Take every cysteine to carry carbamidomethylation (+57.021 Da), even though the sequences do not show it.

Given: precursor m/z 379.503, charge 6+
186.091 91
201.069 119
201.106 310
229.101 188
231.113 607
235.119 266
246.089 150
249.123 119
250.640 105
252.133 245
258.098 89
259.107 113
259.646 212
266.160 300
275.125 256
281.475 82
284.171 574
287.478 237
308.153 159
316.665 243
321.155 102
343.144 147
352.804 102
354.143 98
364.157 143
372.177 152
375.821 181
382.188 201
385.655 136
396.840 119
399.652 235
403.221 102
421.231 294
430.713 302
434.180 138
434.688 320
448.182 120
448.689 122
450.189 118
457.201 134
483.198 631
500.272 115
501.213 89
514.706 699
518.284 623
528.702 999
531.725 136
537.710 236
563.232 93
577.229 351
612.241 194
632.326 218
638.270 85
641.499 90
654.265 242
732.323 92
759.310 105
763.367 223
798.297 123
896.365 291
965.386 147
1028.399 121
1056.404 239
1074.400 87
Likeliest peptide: EFSEHFHCPPGSPMNPHHK (90%)
PTMs: only the fixed ones
Calculated monoisotopic mass: 2270.9738 Da
Backbone bonds with an ion: 7 of 18
Source protein: Endothelin-converting enzyme 1 (ECE1, A0A8C0Q530)
Order not shown by the fragments: E1-C8, P9-S12, H18-K19
Assignments:
| m/z | ion |
|---|---|
| 284.17 | y2 |
| 421.23 | y3 |
| 518.28 | y4 |
| 259.65 | y4²⁺ |
| 632.33 | y5 |
| 316.67 | y5²⁺ |
| 763.37 | y6 |
| 382.19 | y6²⁺ |
| 430.71 | y7²⁺ |
| 287.48 | y7³⁺ |
| 1074.40 | b8 |
| 537.71 | b8²⁺ |
| 266.16 | y2-H2O |
| 403.22 | y3-H2O |
| 500.27 | y4-H2O |
| 308.15 | y5-NH3²⁺ |
| 259.11 | b2-H2O |
| 612.24 | b5-H2O |
| 759.31 | b6-H2O |
| 896.37 | b7-H2O |
| 448.69 | b7-H2O²⁺ |
| 1056.40 | b8-H2O |
| 528.70 | b8-H2O²⁺ |
| 577.23 | b9-H2O²⁺ |
| 654.27 | b11-H2O²⁺ |
| 249.12 | a2 |
| 201.11 | int PM-CO |
| 229.10 | int PM |
| 235.12 | int PH |
| 246.09 | int MN |
| 252.13 | int PPG |
| 275.13 | int HH |
| 343.14 | int PMN |
| 354.14 | int SEH |
| 372.18 | int PHH |
| 501.21 | int FSEH |

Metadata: Sample source (organism): Canis lupus lupus. Conditions of this sample: material: periodontal ligament stem cells. The digestion used trypsin. Spectrometer: Q Exactive.